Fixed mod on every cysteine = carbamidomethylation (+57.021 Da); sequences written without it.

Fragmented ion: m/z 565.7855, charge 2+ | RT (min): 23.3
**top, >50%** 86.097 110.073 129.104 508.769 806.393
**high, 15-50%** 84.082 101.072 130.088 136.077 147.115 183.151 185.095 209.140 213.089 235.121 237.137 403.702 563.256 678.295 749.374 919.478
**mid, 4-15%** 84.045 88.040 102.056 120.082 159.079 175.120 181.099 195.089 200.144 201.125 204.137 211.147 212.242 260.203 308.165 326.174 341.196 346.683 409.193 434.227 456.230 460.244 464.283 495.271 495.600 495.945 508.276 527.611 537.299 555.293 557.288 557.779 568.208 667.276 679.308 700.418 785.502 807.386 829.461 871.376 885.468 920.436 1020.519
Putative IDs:
- DGEEHVGFLK, 85%
- anything else, 15%
Elemental formula: C50H75N13O17
Monoisotopic mass: 1129.5404 Da
Error: +14.2 ppm
Bond coverage: 7 of 9
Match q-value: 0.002
Protein's organism: Homo sapiens
Marked peaks: 147.12 [y1 +K] | 260.20 [y2 +L] | 464.28 [y4 +GF] | 700.42 [y6 +HV] | 829.46 [y7 +E] | 508.28 [y9^2 +GE] | 568.21 [b5] | 667.28 [b6 +V] | 871.38 [b8 +GF] | 129.10 [y1-H2O] | 130.09 [y1-NH3] | 88.04 [a1] | 84.05 [imm(E-H2O)] | 84.08 [imm(K-NH3)] | 86.10 [imm(L/I)] | 102.06 [imm(E)] | 110.07 [imm(H)] | 120.08 [imm(F)]

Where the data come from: Sample origin: Homo sapiens. Conditions of this sample: strain: HK-2; material: cells. The digestion used trypsin. Spectra were recorded on Q Exactive using HCD fragmentation.